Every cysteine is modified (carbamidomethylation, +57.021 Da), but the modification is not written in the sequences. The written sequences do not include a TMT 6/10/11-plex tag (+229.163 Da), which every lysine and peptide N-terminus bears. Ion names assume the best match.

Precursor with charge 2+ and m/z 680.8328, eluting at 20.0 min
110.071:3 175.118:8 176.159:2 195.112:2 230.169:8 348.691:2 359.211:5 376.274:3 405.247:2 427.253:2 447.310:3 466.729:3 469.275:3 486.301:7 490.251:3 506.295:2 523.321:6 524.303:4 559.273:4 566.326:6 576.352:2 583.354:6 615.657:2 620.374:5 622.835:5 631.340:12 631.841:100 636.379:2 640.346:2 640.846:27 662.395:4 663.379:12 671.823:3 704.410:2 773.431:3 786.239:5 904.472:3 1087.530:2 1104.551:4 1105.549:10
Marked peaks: y1 (376.27), y2 (447.31), y3 (576.35), y4 (704.41), b1 (359.21), b2 (490.25), y5-H3PO4 (773.43), y6-H3PO4 (904.47), b3-H3PO4 (559.27), precursor-H3PO4++ (631.84), precursor-H2O++ (671.82), intact tag (230.17)
Proposed peptides: {"EMS(ph)QEAK": 0.99}
Modified residues: phosphorylation on S3
Elemental formula: C48[13C]8H96N11[15N]2O21PS
Calculated monoisotopic mass: 1359.6511 Da
Error: -0.0 ppm
Intensity explained: 49%
Backbone bonds with an ion: 6 of 6
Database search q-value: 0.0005
Neutral mass: 1359.651 Da
Residues the ladder does not order: none

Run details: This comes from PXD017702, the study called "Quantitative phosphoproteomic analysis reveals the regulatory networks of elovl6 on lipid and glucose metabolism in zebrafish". Source organism: Danio rerio. The sample: material: liver; extract: IMAC phosphopeptide enrichment; tmt mix: wild type and elovl6 knockout livers. Peptides were generated by digestion with trypsin. The measurements used Q Exactive Plus as the mass spectrometer and HCD for fragmentation.